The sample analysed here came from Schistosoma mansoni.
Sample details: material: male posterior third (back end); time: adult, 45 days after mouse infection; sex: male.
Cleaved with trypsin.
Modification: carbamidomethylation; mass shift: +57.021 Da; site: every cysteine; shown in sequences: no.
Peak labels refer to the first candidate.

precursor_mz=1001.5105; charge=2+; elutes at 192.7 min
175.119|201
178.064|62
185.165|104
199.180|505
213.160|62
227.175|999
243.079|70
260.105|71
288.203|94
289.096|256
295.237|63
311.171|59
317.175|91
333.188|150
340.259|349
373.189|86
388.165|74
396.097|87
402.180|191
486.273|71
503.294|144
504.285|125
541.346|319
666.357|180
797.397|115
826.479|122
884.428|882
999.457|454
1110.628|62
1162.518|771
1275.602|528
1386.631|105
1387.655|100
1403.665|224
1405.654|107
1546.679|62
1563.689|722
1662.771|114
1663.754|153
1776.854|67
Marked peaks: y1 at 175.119, y3 at 333.188, y5 at 503.294, y6 at 666.357, y7 at 797.397, y8 at 884.428, y9 at 999.457, y10 at 1162.518, y11 at 1275.602, y12 at 1403.665, y13 at 1563.689, y14 at 1662.771, b2 at 227.175, b3 at 340.259, y12-NH3 at 1386.631, y13-NH3 at 1546.679, a2 at 199.180, int LV-CO at 185.165, int LV at 213.160, int VC at 260.105, int CQ at 289.096, int LVC at 373.189, int VCQ at 388.165, int CQL at 402.180, int LLVC at 486.273
Leading candidate: LLLVCQLYDSMYGLGTR
Est. probability: 0.99
Modifications: only the fixed ones
Molecular formula: C89H144N22O26S2
Explained intensity: 82%
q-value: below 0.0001
Measured neutral mass: 2001.006 Da
Order taken from the database: G13-L14, G15-T16